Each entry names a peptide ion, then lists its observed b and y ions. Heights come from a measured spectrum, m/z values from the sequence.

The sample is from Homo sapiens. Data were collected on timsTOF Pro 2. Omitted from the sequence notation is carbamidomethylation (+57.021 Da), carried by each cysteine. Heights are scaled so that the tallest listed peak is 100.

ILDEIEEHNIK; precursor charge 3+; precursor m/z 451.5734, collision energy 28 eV
374.240 47 y3
385.196 50 y6 2+
441.738 32 y7 2+
471.245 40 b4
506.259 36 y8 2+
511.299 56 y4
563.772 66 y9 2+
620.314 42 y10 2+
640.341 40 y5
769.384 100 y6
882.468 41 y7
1011.511 17 y8
1093.516 15 b9
1126.537 12 y9

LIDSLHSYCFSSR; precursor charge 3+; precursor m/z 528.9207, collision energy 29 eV
349.183 35 y3
522.222 85 y8 2+
578.764 45 y9 2+
656.282 27 y5
679.793 100 y11 2+
736.335 59 y12 2+
819.345 43 y6
906.377 32 y7
1043.436 27 y8

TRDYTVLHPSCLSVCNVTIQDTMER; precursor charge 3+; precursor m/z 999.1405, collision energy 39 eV
497.237 79 y8 2+
722.356 48 b12 2+
892.419 58 y7
952.443 85 b16 2+
986.505 72 b8
993.467 62 y8
1001.977 63 b17 2+
1052.501 72 b18 2+
1073.988 100 y18 2+
1092.535 19 y9

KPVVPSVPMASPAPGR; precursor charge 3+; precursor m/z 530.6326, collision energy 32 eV
325.223 19 b3
329.193 41 y3
354.226 36 b7 2+
400.230 15 y4
424.292 38 b4
442.226 44 y9 2+
497.283 100 y5
521.345 17 b5
584.315 47 y6
608.377 30 b6
655.352 62 y7
707.445 27 b7
786.393 42 y8
883.445 21 y9
935.538 19 b9
1006.575 9 b10

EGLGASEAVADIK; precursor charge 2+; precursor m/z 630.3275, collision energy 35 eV
260.197 69 y2
446.261 100 y4
515.246 61 b6
545.329 59 y5
616.366 76 y6
644.289 82 b7
715.326 84 b8
745.409 50 y7
814.394 51 b9
832.441 74 y8
903.478 39 y9
960.500 50 y10

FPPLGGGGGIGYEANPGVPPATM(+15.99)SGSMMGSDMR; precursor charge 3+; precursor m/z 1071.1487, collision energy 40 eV
683.351 18 b8
696.280 46 y6
786.320 100 y15 2+
910.478 27 b11
912.891 29 y18 2+
1273.621 39 b14
1640.807 5 b18

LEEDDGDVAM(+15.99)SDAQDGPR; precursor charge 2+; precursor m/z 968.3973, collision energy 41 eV
272.172 28 y2
329.193 100 y3
444.220 16 y4
487.203 62 b4
572.279 31 y5
602.230 46 b5
643.316 24 y6
659.252 21 b6
758.343 44 y7
774.279 26 b7
845.375 23 y8
873.347 30 b8
944.384 30 b9
992.410 32 y9
1063.447 3 y10
1162.516 24 y11
1334.564 15 y13
1564.618 32 y15

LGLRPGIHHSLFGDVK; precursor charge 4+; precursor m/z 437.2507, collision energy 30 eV
246.181 65 y2
361.208 76 y3
418.230 48 y4
440.298 60 b4
451.740 89 y8 2+
491.291 72 b9 2+
534.807 88 b10 2+
537.351 54 b5
565.298 37 y5
594.372 37 b6
653.849 71 y12 2+
664.883 86 b12 2+
678.382 47 y6
707.456 52 b7
750.907 58 b14 2+
765.414 40 y7
844.515 100 b8
902.473 47 y8

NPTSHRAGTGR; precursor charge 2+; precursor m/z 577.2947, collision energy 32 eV
313.151 34 b3
754.407 70 y7
764.380 59 b7
841.439 100 y8
942.486 71 y9
979.470 52 b10
1039.539 71 y10

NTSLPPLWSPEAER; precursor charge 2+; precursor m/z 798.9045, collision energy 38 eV
216.098 20 b2
303.130 46 b3
416.214 49 b4
513.267 24 b5
601.294 16 y5
688.326 47 y6
723.404 14 b7
874.405 42 y7
909.483 19 b8
987.489 18 y8
1084.542 16 y9
1181.595 100 y10
1294.679 13 y11
1381.711 17 y12